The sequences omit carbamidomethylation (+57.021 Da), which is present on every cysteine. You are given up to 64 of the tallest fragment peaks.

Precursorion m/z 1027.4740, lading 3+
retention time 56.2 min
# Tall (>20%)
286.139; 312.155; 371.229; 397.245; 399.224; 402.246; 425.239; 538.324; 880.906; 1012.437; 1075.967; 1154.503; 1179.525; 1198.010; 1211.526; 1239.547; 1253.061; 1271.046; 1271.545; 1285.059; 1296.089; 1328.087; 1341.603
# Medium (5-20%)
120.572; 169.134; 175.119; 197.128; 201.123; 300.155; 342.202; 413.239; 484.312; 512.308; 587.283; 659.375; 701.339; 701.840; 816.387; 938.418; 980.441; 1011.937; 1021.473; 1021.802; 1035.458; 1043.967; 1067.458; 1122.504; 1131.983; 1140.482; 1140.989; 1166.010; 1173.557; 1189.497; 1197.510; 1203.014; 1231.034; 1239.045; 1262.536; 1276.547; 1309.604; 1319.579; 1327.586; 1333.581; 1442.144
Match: (me2)-VADILFNEQM(ox)DETEVEERNEQDVQR 0.90
Mods: dimethylation on the N-terminus and oxidation on M10
Calculated mass: 3079.4040 Da
Error: -1.3 ppm
Explained intensity: 23%
Bonds covered: 13 of 24
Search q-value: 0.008
Observed mass: 3079.400 Da
Order taken from the database: V1-I4, T13-E14, V15-E16, E17-D22, V23-Q24
Matched peaks: y1+ (175.119), y3+ (402.246), y9+ (1173.557), y9++ (587.283), y11++ (701.339), y13++ (816.387), y14++ (880.906), y15++ (938.418), y16++ (1011.937), y17++ (1075.967), y18++ (1140.482), y19++ (1197.510), y20++ (1271.046), y21++ (1327.586), y17-CH4SO++ (1043.967), y17-NH3++ (1067.458), y18-NH3++ (1131.983), y20-CH4SO++ (1239.045), y20-NH3++ (1262.536), precursor-H2O+++ (1021.473), precursor-NH3+++ (1021.802), y11++ M+1 (701.840), y16++ M+1 (1012.437), y18++ M+1 (1140.989)

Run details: The sample derives from Caenorhabditis elegans. Sample details: treatment: BS3 cross-linking; dose: 0.5 mM BS3; extract: in-gel trypsin digest of cross-linked bands. Digest: trypsin. Instrument: Orbitrap Ascend.